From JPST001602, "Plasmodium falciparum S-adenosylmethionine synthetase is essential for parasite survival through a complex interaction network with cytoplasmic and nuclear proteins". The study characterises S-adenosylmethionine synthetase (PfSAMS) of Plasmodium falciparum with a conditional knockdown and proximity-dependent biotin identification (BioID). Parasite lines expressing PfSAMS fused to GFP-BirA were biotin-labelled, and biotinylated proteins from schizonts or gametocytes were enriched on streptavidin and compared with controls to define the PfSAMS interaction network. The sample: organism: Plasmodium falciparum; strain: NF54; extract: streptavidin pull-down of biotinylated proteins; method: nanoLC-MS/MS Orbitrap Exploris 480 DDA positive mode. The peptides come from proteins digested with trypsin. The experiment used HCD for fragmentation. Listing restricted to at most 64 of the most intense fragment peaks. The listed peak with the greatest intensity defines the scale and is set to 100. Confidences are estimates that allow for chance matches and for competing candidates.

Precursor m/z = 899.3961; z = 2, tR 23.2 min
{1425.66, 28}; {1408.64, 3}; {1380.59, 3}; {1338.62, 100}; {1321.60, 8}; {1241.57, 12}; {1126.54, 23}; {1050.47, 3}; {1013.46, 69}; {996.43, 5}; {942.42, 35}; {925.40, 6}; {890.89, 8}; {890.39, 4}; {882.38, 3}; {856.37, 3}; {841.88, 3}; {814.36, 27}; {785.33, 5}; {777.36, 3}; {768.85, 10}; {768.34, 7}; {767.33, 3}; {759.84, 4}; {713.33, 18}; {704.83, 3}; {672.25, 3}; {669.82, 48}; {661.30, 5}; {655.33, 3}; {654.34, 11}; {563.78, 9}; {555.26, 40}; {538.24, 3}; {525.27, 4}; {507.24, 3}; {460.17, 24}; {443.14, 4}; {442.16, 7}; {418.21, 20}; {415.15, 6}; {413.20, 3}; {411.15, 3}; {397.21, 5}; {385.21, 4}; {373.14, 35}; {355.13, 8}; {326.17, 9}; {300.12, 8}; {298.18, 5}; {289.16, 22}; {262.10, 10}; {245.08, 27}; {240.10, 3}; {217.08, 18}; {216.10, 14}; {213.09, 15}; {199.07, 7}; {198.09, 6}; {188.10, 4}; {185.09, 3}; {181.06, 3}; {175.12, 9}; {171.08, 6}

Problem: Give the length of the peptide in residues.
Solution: Length: 15 residues.

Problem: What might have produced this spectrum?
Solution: DEQSPDIAQC[Carbamidomethyl]VHENR
Posterior probability: 0.99
Runners-up: nothing close

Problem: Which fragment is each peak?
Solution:
ion	m/z
y1	175.12
y2	289.16
y3	418.21
y4	555.26
y6	814.36
y7	942.42
y8	1013.46
y8^2	507.24
y9	1126.54
y9^2	563.78
y10	1241.57
y11	1338.62
y11^2	669.82
y12	1425.66
y12^2	713.33
y13^2	777.36
y14^2	841.88
b2	245.08
b3	373.14
b4	460.17
b6	672.25
b7	785.33
b8	856.37
b12	1380.59
y4-NH3	538.24
y7-NH3	925.40
y8-NH3	996.43
y11-NH3	1321.60
y11-NH3^2	661.30
y12-NH3	1408.64
y12-NH3^2	704.83
y13-NH3^2	768.85
b3-H2O	355.13
b4-H2O	442.16
b4-NH3	443.14
b7-H2O	767.33
a2	217.08
p-H2O^2	890.39
p-NH3^2	890.89
SP internal	185.09
QS-CO internal	188.10
QS-H2O internal	198.09
PD internal	213.09
QS internal	216.10
SPD internal	300.12
PDI internal	326.17
PDIA internal	397.21
SPDI internal	413.20
PDIAQ internal	525.27

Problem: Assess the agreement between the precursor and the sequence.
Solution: We calculate m/z 899.3947, so the error is +1.6 ppm.

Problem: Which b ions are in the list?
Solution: b2, b3, b4, b6, b7, b8 and b12.

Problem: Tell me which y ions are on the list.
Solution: y1, y2, y3, y4, y6, y7, y8, y9, y10, y11, y12, y13 and y14.

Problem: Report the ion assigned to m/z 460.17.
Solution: m/z 460.17 represents b4, namely the first 4 residues (DEQS), charge 1+.